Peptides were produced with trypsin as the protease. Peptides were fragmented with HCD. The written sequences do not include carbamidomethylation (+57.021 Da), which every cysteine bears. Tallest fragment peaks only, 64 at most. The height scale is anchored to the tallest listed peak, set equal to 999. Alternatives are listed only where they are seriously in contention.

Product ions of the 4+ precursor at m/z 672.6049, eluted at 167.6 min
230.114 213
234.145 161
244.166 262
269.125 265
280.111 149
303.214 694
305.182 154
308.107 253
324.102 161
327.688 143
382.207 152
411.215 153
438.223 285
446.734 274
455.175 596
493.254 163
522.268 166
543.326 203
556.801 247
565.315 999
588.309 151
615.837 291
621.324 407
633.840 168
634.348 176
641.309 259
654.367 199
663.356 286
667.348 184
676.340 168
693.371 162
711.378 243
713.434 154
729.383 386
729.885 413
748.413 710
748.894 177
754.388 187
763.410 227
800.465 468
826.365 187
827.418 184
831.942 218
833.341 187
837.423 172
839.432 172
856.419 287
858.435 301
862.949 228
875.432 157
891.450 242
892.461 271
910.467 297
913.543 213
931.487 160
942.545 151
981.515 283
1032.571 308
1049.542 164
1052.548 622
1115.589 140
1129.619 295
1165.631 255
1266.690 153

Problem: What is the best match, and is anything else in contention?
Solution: [Carbamyl]-LEHAAKQAAASATQTIAAAQHAASTPK [fairly high] / LEHAAK[Carbamyl]QAAASATQTIAAAQHAASTPK [very low]
Positional isomers that this scan does not fully resolve.

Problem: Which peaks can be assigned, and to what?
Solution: 230.114: internal AAS, 244.166: y2, 411.215: b7^2+, 438.223: b8-17^2+, 446.734: b8^2+, 633.840: y13^2+, 676.340: b6-17, 693.371: b6, 711.378: y7, 827.418: y17^2+, 839.432: y8, 862.949: y18^2+, 875.432: b8-17, 892.461: b8, 910.467: y9, 981.515: y10, 1052.548: y11, 1165.631: y12, 1266.690: y13

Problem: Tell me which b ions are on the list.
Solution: b6, b7 and b8.

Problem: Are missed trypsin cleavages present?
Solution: The missed-cleavage count is 1, with no cut after K6.